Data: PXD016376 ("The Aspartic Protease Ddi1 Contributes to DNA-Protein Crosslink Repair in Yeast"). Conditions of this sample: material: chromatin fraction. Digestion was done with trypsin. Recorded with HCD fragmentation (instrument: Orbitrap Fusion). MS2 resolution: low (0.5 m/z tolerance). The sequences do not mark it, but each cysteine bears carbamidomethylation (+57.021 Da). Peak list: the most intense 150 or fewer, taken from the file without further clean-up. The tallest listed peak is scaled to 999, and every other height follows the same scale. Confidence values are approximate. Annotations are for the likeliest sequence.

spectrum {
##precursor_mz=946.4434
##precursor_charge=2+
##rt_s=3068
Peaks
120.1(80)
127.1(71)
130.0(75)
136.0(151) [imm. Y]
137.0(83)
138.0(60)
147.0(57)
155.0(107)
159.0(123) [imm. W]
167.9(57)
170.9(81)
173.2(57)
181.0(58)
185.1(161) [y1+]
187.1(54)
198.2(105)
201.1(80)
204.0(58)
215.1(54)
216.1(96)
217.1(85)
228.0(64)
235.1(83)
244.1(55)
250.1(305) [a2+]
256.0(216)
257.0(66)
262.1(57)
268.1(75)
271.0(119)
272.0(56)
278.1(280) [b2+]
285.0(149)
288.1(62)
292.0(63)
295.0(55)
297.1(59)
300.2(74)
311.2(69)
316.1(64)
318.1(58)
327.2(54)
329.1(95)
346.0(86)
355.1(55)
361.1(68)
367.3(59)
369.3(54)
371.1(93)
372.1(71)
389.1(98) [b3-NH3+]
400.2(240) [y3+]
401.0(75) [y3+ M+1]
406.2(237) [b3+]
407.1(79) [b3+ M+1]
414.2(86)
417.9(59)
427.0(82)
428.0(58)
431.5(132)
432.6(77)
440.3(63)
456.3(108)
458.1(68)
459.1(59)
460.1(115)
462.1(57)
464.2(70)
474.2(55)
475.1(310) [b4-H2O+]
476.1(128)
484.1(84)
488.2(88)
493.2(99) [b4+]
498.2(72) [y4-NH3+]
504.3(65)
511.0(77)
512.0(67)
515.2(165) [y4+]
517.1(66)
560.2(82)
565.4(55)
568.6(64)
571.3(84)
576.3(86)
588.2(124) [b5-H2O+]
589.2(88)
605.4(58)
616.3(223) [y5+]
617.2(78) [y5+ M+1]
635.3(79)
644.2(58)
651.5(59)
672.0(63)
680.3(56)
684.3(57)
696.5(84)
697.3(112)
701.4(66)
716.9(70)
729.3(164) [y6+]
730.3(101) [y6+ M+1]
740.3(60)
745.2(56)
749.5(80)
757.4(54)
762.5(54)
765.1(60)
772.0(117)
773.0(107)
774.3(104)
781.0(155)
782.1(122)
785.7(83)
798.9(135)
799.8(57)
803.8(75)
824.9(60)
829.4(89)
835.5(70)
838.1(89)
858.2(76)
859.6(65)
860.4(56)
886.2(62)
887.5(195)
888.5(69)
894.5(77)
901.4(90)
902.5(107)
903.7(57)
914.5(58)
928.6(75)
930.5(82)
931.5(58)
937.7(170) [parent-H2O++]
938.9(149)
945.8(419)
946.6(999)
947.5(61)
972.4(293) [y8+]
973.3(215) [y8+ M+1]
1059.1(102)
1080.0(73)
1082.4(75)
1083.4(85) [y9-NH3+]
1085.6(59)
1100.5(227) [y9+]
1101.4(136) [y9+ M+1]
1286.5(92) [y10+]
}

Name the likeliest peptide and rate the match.
NYQSIWQNEITDSQR[Label:13C(6)15N(4)] (99%)

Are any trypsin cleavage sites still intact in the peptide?
No site was missed.